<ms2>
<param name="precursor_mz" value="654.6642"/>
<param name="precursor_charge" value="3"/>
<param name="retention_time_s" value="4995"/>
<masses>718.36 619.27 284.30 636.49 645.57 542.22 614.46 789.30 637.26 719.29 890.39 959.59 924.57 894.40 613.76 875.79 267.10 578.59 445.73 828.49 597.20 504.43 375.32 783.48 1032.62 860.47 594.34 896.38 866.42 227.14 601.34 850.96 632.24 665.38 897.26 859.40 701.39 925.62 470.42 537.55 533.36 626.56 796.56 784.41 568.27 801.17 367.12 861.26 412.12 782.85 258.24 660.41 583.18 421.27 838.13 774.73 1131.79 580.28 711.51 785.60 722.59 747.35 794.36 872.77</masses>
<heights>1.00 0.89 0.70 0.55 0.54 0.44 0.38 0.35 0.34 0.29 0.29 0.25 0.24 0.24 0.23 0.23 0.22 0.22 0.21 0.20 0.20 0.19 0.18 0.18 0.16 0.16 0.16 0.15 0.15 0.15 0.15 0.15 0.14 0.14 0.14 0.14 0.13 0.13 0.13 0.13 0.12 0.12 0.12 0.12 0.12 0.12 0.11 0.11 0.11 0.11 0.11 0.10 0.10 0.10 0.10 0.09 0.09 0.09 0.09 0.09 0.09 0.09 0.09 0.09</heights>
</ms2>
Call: VIYFAAYMITAVDEEAR
Probability correct: 99%
Modifications: none | Elemental formula: C90H136N20O27S | Monoisotopic mass: 1960.9605 Da | Precursor mass error: +5.3 ppm | Explained intensity: 38% | Cleavages seen: 12 of 16 | Protein: DNA-directed RNA polymerase subunit beta' (rpoC, A0A9X5LVD1) | Residues: 128-144 | Species: Cutibacterium granulosum | Order not shown by the fragments: V1-I2, Y3-A5, E15-A16
Peak identities: 375.32 is y3, 445.73 is y8 2+, 504.43 is y4, 568.27 is y10 2+, 594.34 is b5, 601.34 is y5-H2O, 619.27 is y5, 665.38 is b6, 701.39 is y6-NH3, 718.36 is y6, 719.29 is y6 iso1, 789.30 is y7, 794.36 is b14 2+ or y14 2+, 828.49 is b7, 875.79 is y15 2+, 890.39 is y8, 894.40 is b16 2+, 959.59 is b8

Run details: The material is from Cutibacterium granulosum DSM 20700. Proteolysis was carried out with trypsin. Instrument: Orbitrap Fusion Lumos; fragmentation: CID. Low-resolution MS/MS; allow 0.5 m/z on fragment masses.